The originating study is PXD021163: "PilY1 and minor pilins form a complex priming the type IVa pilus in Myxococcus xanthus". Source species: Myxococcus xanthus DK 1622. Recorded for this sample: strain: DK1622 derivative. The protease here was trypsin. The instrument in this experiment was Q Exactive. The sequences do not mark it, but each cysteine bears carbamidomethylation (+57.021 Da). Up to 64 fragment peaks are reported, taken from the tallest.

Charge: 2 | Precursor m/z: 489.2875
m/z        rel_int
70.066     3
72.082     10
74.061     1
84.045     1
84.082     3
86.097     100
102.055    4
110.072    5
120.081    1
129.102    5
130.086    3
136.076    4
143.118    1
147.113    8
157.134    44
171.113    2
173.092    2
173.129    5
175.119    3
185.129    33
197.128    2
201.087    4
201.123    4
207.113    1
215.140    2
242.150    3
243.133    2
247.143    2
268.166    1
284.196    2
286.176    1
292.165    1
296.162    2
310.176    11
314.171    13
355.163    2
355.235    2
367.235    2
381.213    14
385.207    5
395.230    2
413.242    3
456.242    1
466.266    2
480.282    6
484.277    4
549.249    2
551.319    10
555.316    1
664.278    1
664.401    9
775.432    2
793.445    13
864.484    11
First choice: LAELAVAYK [99%]
Formula: C46H76N10O13
Calculated mass: 976.5593 Da
Cleavages seen: 8 of 8
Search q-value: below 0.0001
Protein: adenosine deaminase (add, Q1DC52)
Position in protein: 154-162
Taxon: Myxococcus xanthus
Precursor neutral mass: 976.560 Da
Stretches of unproven order: none
Interpreted peaks:
72.082 → Imm-V
84.045 → Imm-E-18
84.082 → Imm-K-17
86.097 → Imm-L/I
102.055 → Imm-E
129.102 → y1-18
130.086 → y1-17
136.076 → Imm-Y
143.118 → int AV-28
147.113 → y1
157.134 → a2
171.113 → int AV
173.092 → int AE-28
185.129 → b2
201.087 → int AE
215.140 → int EL-28
242.150 → int AVA
243.133 → int EL
284.196 → int LAV
286.176 → a3
292.165 → y2-18
296.162 → b3-18
310.176 → y2
314.171 → b3
355.235 → int LAVA
381.213 → y3
385.207 → int AELA
413.242 → int ELAV
480.282 → y4
551.319 → y5
664.401 → y6
775.432 → y7-18
793.445 → y7
864.484 → y8